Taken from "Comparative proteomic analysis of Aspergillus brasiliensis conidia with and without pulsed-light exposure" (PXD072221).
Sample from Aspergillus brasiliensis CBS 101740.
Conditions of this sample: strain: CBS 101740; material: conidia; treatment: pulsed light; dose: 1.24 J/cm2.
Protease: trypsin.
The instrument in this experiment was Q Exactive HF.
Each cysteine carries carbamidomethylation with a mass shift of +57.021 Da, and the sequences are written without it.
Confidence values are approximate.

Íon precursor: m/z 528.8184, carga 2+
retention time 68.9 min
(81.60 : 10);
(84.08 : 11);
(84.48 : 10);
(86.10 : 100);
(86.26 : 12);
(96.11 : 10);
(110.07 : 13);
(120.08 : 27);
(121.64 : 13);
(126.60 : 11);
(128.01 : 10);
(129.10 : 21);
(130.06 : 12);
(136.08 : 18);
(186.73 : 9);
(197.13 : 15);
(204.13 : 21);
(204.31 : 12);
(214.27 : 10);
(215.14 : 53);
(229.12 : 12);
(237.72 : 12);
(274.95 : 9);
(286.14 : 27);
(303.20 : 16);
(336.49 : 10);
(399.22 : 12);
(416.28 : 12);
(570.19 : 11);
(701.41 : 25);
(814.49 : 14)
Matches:
- EILDGLLVGK 99%
Theoretical neutral mass: 1055.6227 Da
Mass error: -0.4 ppm
Protein match: Cytochrome b5 heme-binding domain-containing protein (ASPBRDRAFT_37052, A0A1L9V1I7)
Residues whose order the peaks leave open: E1-I2, D4-L6, G9-K10
Assigned peaks: immonium K-NH3 = 84.08 | immonium L/I = 86.10 | y1-H2O = 129.10 | y2 = 204.13 | a2 = 215.14 | int LD = 229.12 | int LDG = 286.14 | y3 = 303.20 | int ILDG = 399.22 | y4 = 416.28 | y7 = 701.41 | y8 = 814.49